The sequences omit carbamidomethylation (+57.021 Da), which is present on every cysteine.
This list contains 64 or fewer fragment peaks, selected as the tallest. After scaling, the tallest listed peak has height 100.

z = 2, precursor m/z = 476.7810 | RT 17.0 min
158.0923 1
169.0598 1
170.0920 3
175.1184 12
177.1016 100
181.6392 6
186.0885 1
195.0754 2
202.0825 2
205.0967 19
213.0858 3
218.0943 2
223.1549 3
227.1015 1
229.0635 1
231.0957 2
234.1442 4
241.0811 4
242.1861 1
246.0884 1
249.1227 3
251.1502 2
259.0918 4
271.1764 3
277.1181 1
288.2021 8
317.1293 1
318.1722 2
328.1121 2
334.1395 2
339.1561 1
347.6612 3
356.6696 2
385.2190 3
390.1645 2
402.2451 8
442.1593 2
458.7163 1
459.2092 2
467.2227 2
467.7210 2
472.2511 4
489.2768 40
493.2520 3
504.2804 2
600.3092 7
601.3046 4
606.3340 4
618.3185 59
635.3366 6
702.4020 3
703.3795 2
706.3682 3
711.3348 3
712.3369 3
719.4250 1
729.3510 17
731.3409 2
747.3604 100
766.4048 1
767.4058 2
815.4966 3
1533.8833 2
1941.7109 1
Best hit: HLQNLLSK, 0.90
Modifications: none | Molecular formula: C42H73N13O12 | Monoisotopic mass: 951.5502 Da | Bond coverage: 5 of 7 | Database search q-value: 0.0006 | Organism: Saccharomyces cerevisiae | Precursor neutral mass: 951.547 Da
Fragment annotation: a2 = 223.15; y2 = 234.14; b2 = 251.15; b4 = 493.25; b5 = 606.33; b6 = 719.43; y7 = 815.50
Looks chimeric with: GFEESNLR/2 at m/z 476.23, with y1 = 175.12; b2 = 205.10; y2 = 288.20; b3 = 334.14; y3 = 402.25; y4 = 489.28; y5 = 618.32; y6 = 747.36

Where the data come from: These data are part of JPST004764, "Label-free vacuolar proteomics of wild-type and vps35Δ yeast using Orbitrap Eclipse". The analysed material came from Saccharomyces cerevisiae. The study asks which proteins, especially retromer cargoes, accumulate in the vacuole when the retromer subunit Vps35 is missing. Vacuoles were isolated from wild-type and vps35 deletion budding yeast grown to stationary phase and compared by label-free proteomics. The digest was prepared with trypsin. MS instrument: Orbitrap Eclipse | fragmentation: HCD.